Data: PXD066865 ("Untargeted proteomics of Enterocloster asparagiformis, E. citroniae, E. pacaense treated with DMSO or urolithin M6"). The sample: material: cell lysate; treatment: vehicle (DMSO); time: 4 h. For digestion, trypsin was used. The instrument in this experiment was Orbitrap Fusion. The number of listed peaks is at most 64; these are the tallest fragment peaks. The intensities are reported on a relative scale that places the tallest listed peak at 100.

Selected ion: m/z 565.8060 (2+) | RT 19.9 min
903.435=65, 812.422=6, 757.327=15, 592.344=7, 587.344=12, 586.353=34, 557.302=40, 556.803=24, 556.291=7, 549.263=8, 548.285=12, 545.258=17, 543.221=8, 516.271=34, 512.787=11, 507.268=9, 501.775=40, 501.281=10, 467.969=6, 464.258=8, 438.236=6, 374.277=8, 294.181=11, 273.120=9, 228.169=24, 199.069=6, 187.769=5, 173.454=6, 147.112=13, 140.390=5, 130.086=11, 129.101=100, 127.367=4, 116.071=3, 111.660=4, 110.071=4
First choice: VKSDDPDKVK (99%)
Mods: none
Molecular formula: C48H83N13O18
Theoretical neutral mass: 1129.5979 Da
Error: -0.4 ppm
Bond coverage: 5 of 9
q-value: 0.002
Protein match: Glucan-binding YG repeat protein (ABID13_002364, A0ABV2FXG7)
Species: Enterocloster citroniae
Measured neutral mass: 1129.597 Da
Stretches of unproven order: S3-D5, P6-D7, K8-V9
Peak assignments:
129.10	y1-H2O+
130.09	y1-NH3+
147.11	y1+
228.17	b2+
374.28	y3+
507.27	y9-H2O++
516.27	y9++
545.26	b5+
556.80	prec-H2O++
586.35	y5+
757.33	b7+
903.44	y8+